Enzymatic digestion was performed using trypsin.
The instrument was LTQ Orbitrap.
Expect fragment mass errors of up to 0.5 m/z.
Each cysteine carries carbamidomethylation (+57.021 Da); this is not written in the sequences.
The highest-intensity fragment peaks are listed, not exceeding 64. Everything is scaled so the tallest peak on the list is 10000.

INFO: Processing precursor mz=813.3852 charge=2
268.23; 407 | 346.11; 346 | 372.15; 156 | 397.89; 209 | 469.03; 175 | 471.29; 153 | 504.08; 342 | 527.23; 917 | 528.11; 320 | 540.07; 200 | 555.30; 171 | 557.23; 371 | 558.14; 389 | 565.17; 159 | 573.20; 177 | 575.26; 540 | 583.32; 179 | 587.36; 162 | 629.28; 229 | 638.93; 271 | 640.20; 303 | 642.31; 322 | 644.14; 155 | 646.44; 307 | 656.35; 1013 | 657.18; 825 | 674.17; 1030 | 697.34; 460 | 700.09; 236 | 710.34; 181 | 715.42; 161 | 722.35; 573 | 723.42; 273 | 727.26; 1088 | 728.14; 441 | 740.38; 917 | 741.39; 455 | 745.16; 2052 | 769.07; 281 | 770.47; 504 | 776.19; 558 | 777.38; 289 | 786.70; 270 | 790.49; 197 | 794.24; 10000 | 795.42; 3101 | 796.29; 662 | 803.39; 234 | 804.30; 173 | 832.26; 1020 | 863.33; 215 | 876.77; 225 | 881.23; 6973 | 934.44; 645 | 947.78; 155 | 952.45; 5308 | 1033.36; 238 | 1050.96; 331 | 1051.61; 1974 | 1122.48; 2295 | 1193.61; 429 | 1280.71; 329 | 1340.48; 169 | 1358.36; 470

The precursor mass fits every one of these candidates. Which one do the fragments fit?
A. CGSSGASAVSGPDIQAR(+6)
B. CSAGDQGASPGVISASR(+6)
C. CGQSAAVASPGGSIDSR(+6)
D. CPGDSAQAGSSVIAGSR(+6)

C, peptide CGQSAAVASPGGSIDSR(+6). Totals of matched b and y ions: 1 for A, 3 for B, 19 for C and 4 for D.

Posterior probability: 99%
Assigned peaks: y8 (794.24); y9 (881.23); y10 (952.45); y8 iso1 (795.42); y12 (1122.48); b8 (745.16); y11 (1051.61); b8-H2O (727.26); b7 (674.17); b9 (832.26); b7-H2O (656.35); y10-H2O (934.44); y8-H2O (776.19); b6 (575.26); b15 (1358.36); y7 (697.34); y13 (1193.61); y2 (268.23); b6-NH3 (558.14); b6-H2O (557.23); b3 (346.11); b5 (504.08); y14 (1280.71); y6 (640.20); y11-H2O (1033.36); y9-H2O (863.33); y8^2 (397.89); b15-H2O (1340.48)